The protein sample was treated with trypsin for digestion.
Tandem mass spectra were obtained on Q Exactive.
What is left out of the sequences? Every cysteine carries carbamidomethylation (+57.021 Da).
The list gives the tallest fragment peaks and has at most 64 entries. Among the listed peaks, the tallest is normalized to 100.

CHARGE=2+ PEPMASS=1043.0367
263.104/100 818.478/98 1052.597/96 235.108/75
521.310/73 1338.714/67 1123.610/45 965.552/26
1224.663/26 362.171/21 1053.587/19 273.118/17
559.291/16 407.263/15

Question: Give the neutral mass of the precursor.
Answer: Taking the proton mass 1.00728 off the m/z and then multiplying by 2 gives 2084.059 Da.

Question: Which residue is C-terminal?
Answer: K, lysine.

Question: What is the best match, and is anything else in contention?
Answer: DFVSANLNTASFPTVNFIK
Reliability: very high, 99%

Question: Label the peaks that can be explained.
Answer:
ion	m/z
a2	235.108
b2	263.104
int SAN	273.118
b3	362.171
y3	407.263
y4	521.310
int PTVNF	559.291
y7	818.478
y8	965.552
y9	1052.597
y10	1123.610
y11	1224.663
y12	1338.714